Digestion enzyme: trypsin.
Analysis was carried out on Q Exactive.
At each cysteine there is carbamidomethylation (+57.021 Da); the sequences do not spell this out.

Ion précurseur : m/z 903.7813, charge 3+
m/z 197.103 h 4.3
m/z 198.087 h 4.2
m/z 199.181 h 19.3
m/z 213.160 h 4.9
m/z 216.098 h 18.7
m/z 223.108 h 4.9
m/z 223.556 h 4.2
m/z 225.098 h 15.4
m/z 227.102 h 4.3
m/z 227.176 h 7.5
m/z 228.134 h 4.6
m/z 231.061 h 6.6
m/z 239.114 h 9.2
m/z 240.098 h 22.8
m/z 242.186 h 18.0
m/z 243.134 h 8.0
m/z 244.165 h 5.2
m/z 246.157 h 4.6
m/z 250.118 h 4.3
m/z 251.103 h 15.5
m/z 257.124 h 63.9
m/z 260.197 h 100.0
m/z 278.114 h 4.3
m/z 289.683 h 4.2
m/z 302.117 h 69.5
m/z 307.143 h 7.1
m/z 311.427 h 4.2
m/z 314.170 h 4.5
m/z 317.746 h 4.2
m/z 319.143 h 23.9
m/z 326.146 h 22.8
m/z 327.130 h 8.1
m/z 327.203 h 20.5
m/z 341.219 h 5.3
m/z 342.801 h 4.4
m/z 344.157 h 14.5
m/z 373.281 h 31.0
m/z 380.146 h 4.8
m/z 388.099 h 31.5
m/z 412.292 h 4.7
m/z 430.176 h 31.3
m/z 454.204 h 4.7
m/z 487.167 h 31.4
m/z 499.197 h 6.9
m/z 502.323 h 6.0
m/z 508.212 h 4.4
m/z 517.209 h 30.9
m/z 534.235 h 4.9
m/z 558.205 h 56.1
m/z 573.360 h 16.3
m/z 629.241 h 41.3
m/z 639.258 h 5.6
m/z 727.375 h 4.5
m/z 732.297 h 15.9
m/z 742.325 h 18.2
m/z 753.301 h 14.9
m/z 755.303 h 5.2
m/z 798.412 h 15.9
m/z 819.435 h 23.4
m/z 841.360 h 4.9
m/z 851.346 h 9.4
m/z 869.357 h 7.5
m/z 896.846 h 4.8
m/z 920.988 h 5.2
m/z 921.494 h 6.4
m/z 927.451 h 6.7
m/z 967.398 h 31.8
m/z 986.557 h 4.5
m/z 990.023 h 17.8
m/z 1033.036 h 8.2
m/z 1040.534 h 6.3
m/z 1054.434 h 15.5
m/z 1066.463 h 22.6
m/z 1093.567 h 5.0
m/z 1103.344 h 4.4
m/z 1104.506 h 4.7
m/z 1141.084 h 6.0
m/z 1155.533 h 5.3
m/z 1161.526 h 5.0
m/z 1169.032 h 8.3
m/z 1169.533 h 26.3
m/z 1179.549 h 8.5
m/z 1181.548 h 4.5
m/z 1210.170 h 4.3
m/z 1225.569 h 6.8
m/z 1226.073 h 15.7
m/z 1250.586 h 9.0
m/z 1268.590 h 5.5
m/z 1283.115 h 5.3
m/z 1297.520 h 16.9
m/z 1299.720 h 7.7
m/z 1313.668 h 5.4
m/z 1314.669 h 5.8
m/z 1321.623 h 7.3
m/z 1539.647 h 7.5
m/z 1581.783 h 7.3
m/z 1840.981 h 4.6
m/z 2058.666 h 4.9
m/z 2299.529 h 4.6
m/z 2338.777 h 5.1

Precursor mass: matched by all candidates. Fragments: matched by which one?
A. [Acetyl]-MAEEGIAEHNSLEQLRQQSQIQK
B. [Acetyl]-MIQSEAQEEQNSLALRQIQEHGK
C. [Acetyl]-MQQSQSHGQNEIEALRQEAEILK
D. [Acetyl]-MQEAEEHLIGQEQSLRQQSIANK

C
Compare the matched b and y ions: 1 for A, 0 for B, 20 for C and 1 for D.

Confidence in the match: secure, 99%
Fragment assignments:
- y2, 260.197
- y3, 373.281
- y4, 502.323
- y5, 573.360
- y8, 986.557
- y11, 1299.720
- y16, 1840.981
- y16++, 920.988
- y18++, 1033.036
- b2, 302.117
- b3, 430.176
- b4, 517.209
- b6, 732.297
- b7, 869.357
- b9, 1054.434
- b11, 1297.520
- b13, 1539.647
- b19++, 1104.506
- b20++, 1169.032
- b21++, 1225.569
- y2-H2O, 242.186
- b4-H2O, 499.197
- b7-H2O, 851.346
- a7, 841.360
- int(IEA), 314.170
- int(QQS-H2O), 326.146
- int(QQS), 344.157
- y16++ iso1, 921.494
- b21++ iso1, 1226.073